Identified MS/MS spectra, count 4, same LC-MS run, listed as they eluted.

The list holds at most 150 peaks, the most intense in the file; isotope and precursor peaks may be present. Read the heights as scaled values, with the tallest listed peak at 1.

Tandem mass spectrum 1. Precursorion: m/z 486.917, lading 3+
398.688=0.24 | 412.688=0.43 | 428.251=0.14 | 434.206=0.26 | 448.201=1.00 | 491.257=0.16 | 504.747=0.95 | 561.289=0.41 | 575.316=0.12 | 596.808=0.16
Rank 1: DGQTREHALLAFT - 85% / anything else - 15%
Calculated monoisotopic mass: 1457.7263 Da
Share of listed intensity explained: 76%
Neutral mass: 1457.729 Da
Order not shown by the fragments: D1-H7, F12-T13
Ions assigned:
- b7^2+, 412.688
- b8^2+, 448.201
- b9^2+, 504.747
- b10^2+, 561.289
- b11^2+, 596.808

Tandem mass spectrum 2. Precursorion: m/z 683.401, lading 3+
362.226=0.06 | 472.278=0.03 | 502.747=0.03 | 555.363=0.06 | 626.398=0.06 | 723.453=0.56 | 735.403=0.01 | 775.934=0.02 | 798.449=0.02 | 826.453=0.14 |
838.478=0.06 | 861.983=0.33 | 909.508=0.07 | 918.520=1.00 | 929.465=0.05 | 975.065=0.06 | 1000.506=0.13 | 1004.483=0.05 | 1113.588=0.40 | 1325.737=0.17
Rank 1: VILATNRIESLDPALLRPG - 99%
Calculated monoisotopic mass: 2047.1790 Da
Share of listed intensity explained: 78%
Neutral mass: 2047.181 Da
Order not shown by the fragments: N6-L11, L15-G19
Ions assigned:
- y5, 555.363
- y6, 626.398
- y7, 723.453
- y7^2+, 362.226
- y8, 838.478
- y14^2+, 775.934
- y15^2+, 826.453
- y16^2+, 861.983
- y17^2+, 918.520
- y18^2+, 975.065
- b12, 1325.737
- y17-H2O^2+, 909.508

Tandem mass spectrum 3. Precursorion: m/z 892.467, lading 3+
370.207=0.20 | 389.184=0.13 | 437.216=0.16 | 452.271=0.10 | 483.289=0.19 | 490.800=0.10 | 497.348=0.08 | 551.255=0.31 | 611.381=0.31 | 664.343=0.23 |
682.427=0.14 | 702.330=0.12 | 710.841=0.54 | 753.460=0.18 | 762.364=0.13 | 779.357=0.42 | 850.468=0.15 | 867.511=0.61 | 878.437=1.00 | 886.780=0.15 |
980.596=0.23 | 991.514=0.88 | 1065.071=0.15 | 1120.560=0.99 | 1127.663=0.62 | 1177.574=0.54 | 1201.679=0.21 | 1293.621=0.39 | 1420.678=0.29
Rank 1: LGEHNIDVLEGNEQFINAAKIITH - 99%
Calculated monoisotopic mass: 2674.3715 Da
Share of listed intensity explained: 88%
Neutral mass: 2674.379 Da
Order not shown by the fragments: L1-H4, N12-E13, I22-H24
Ions assigned:
- y3, 370.207
- y4, 483.289
- y5, 611.381
- y6, 682.427
- y7, 753.460
- y8, 867.511
- y9, 980.596
- y9^2+, 490.800
- y10, 1127.663
- b4, 437.216
- b5, 551.255
- b6, 664.343
- b7, 779.357
- b8, 878.437
- b9, 991.514
- b10, 1120.560
- b11, 1177.574
- b13, 1420.678
- b13^2+, 710.841
- y8-NH3, 850.468
- b13-NH3^2+, 702.330
- prec-NH3^3+, 886.780

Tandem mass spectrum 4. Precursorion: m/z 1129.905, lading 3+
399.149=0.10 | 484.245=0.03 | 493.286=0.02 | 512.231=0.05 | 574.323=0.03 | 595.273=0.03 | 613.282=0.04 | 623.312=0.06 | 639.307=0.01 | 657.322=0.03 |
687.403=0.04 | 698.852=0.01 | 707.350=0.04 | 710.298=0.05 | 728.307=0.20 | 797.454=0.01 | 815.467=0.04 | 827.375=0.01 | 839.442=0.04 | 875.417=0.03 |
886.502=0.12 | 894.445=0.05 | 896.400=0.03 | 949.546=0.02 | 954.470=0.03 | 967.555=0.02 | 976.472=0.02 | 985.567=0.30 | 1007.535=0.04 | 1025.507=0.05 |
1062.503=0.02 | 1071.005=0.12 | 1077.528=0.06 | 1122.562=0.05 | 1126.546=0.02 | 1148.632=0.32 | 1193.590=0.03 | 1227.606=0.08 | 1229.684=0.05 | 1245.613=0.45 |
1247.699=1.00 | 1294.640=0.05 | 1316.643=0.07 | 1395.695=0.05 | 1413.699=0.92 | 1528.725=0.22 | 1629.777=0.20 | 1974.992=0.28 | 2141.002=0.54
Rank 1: KGSITSIQAVYVPADDLTDPAPATTFAHLDATT - 99%
Calculated monoisotopic mass: 3386.6882 Da
Share of listed intensity explained: 87%
Neutral mass: 3386.693 Da
Order not shown by the fragments: K1-S6, P13-L17, P22-A23, F26-A27, H28-T33
Ions assigned:
- y6, 657.322
- y8, 875.417
- y9, 976.472
- y10, 1077.528
- y12, 1245.613
- y12^2+, 623.312
- y13, 1316.643
- y14, 1413.699
- y14^2+, 707.350
- y15, 1528.725
- y16, 1629.777
- y21, 2141.002
- y21^2+, 1071.005
- b6, 574.323
- b7, 687.403
- b8, 815.467
- b9, 886.502
- b10, 985.567
- b10^2+, 493.286
- b11, 1148.632
- b12, 1247.699
- b19, 1974.992
- y6-H2O, 639.307
- y12-H2O, 1227.606
- y14-H2O, 1395.695
- b8-H2O, 797.454
- b10-H2O, 967.555
- b12-H2O, 1229.684
- internal-PADD, 399.149
- internal-PADDLT, 613.282

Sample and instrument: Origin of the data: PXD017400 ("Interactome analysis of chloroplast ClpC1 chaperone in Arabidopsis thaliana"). Organism: Arabidopsis thaliana. In vivo substrate trapping of the chloroplast chaperone CLPC1 in Arabidopsis thaliana. Rosette leaf extracts from plants expressing STREPII-tagged CLPC1 wild type or a Walker B trap mutant were affinity purified and analysed by gel-slice LC-MS/MS to find enriched interactors. Strep-Tactin XT affinity purification, SDS-PAGE, 6 gel slices per lane, in-gel trypsin digestion, nanoLC C18 100 min gradient, Q Exactive data-dependent MS/MS. Experimental condition: material: rosette leaf, StrepTactin affinity eluate. Cleavage enzyme: trypsin. Spectra were acquired on Q Exactive.